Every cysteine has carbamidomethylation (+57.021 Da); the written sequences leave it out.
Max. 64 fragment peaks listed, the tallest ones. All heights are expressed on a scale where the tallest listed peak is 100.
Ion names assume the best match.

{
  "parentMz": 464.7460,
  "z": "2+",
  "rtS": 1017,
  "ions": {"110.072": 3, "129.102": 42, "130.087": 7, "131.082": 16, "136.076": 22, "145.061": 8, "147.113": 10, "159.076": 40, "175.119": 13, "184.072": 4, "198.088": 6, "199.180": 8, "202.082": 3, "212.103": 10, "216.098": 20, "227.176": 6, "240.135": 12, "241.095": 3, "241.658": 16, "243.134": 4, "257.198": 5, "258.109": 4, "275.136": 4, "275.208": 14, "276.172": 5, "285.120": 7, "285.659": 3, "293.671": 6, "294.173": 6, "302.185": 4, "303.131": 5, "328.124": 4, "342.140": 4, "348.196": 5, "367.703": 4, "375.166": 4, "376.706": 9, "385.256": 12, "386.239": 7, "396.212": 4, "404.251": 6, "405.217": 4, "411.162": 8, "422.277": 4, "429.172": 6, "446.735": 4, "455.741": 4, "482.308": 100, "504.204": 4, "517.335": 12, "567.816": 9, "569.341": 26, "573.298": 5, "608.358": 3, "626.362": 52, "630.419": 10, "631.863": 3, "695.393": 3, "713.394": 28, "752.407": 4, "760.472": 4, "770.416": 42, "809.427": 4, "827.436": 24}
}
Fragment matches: [(131.082, "a2"), (145.061, "internal-GS"), (159.076, "b2"), (175.119, "y1"), (184.072, "internal-GGS-H2O"), (198.088, "b3-H2O"), (202.082, "internal-GGS"), (216.098, "b3"), (275.136, "a4"), (276.172, "y5-H2O++"), (285.120, "b4-H2O"), (303.131, "b4"), (342.140, "b5-H2O"), (348.196, "y7-H2O++"), (376.706, "y8-H2O++"), (385.256, "y3"), (405.217, "y9-H2O++"), (429.172, "b6-H2O"), (455.741, "precursor-H2O++"), (482.308, "y4"), (569.341, "y5"), (608.358, "y6-H2O"), (626.362, "y6"), (713.394, "y7"), (752.407, "y8-H2O"), (770.416, "y8"), (809.427, "y9-H2O"), (827.436, "y9")]
Proposed sequence: TGGSGSPPLR
Reliability: 99%
Mods: none
Formula: C38H65N13O14
Calculated monoisotopic mass: 927.4774 Da
Mass error: +0.1 ppm
Explained intensity: 62%
Backbone bonds with an ion: 8 of 9
Order not fixed by the main ion series: P8-L9

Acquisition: Fragment ions were generated by HCD. The sample consists of synthetic peptides.